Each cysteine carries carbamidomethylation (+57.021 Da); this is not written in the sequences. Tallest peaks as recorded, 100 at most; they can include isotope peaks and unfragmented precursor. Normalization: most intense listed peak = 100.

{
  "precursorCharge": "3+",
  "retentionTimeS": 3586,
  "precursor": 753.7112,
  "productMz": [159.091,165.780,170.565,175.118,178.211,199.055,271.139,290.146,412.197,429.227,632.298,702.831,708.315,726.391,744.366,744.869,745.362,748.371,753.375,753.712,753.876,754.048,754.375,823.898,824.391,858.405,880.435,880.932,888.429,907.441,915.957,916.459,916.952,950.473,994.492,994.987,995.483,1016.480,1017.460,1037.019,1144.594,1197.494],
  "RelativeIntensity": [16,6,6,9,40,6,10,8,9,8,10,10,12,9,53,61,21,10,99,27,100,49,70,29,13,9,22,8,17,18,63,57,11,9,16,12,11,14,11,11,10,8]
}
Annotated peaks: 159.091 (immonium W) | 175.118 (y1) | 290.146 (y2) | 412.197 (b2-NH3) | 429.227 (b2) | 632.298 (y5) | 702.831 (y11++) | 753.712 (p+++) | 754.048 (p+++ iso1) | 823.898 (y13++) | 880.435 (y14++) | 880.932 (y14++ iso1) | 888.429 (y7) | 907.441 (y15-NH3++) | 915.957 (y15++) | 916.459 (y15++ iso1) | 916.952 (y15++ iso2) | 1016.480 (y8) | 1037.019 (y16++) | 1144.594 (y9)
Peptide: WK[+114.0429]ALIEMEKQQQDQVDR
Reliability: firm, 99%
PTMs: a diglycine remnant of ubiquitin on K2; Chemical formula: C96H155N29O32S; Monoisotopic mass: 2258.1114 Da; Intensity explained: 41%; Protein: Non-POU domain-containing octamer-binding protein (NONO, Q15233); Location: 271-287; Organism: Homo sapiens; Precursor neutral mass: 2258.112 Da; Order not fixed by the main ion series: I5-E6, M7-E8, D13-V15

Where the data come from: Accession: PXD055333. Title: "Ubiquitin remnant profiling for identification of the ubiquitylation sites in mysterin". The specimen is from Homo sapiens. Recorded for this sample: strain: HEK293T; material: cells; genotype: mysterin RING finger mutant (H4014N) overexpression; extract: K-ε-GG ubiquitin remnant peptide enrichment. The digesting enzyme was trypsin. Spectra from Orbitrap Fusion Lumos, fragmentation method HCD.